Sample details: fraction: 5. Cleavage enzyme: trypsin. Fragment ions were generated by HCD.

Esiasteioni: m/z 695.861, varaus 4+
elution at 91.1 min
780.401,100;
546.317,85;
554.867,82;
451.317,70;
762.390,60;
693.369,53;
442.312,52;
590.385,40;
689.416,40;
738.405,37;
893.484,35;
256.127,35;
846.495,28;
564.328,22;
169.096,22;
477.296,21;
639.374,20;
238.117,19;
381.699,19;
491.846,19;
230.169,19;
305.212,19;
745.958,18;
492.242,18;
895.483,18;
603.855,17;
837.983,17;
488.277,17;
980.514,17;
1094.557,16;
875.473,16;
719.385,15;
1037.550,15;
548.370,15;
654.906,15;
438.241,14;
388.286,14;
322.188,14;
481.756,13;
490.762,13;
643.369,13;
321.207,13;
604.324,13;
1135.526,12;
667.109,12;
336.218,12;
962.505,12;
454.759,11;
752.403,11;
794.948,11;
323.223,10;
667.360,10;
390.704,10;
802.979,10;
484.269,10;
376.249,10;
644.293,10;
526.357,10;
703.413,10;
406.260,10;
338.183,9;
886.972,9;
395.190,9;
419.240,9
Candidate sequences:
#1 (tmtpro)-TASESISNLS(ph)EAGS(ph)VK(tmtpro)K(tmtpro), confident
PTMs: a TMTpro tag on the N-terminus, phosphorylation on S10, phosphorylation on S14, a TMTpro tag on K16 and a TMTpro tag on K17 | Calculated monoisotopic mass: 2779.4228 Da | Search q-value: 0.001
Marked peaks: 305.212 cleaved tag, 406.260 b1, 442.312 y2^2+, 451.317 y1, 477.296 b2, 491.846 y3^2+, 526.357 y4-H3PO4^2+, 546.317 b3-H2O, 554.867 y5-H3PO4^2+, 564.328 b3, 590.385 y6-H3PO4^2+, 603.855 y5^2+, 639.374 y6^2+, 654.906 y7-H3PO4^2+, 693.369 b4, 738.405 y8-H3PO4^2+, 752.403 a5, 762.390 b5-H2O, 780.401 b5, 794.948 y9-H3PO4^2+, 875.473 b6-H2O, 893.484 b6, 895.483 y11-H3PO4^2+, 962.505 b7-H2O, 980.514 b7, 1094.557 b8